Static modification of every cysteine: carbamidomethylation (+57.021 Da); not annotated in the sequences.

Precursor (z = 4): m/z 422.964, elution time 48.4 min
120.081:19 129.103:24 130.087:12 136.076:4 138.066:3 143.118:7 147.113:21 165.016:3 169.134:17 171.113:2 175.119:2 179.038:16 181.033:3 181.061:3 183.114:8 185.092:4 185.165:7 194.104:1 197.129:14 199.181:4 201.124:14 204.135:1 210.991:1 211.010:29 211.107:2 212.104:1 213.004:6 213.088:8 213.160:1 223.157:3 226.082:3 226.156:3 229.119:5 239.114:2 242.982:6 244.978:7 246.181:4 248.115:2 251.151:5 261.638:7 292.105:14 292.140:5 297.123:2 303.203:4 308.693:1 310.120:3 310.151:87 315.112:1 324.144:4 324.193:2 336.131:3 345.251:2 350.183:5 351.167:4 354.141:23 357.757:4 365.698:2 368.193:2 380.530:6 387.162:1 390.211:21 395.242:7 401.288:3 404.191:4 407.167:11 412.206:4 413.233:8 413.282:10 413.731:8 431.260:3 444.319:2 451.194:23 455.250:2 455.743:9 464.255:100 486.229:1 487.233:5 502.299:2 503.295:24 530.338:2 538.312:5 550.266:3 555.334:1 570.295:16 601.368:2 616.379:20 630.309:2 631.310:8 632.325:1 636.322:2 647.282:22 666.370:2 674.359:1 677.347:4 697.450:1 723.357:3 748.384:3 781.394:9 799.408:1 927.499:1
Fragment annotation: 147.113 y1 +K | 927.499 y8 | 464.255 y8++ | 570.295 y10++ +PD | 380.530 y10+++ | 239.114 b2 +HT | 354.141 b3 +D | 451.194 b4 +P | 550.266 b5 +V | 129.103 y1-H2O | 130.087 y1-NH3 | 486.229 y4-H2O | 455.250 y8-H2O++ | 455.743 y8-NH3++ | 336.131 b3-H2O | 538.312 internal PRAVN | 666.370 internal PRAVNQ
Best candidate: HTDPVPDPRAVNQDK
Estimated probability: 99%
Mods: none; Elemental formula: C71H113N23O25; Calculated mass: 1687.8278 Da; Intensity explained: 31%; Backbone bonds with an ion: 6 of 14; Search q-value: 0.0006

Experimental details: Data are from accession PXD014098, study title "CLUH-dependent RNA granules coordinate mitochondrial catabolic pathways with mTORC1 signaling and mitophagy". This sample is of Mus musculus origin. Conditions of this sample: material: primary hepatocytes; genotype: liver-specific Cluh knockout. Digestion enzyme: trypsin. Data were collected with HCD fragmentation on Q Exactive.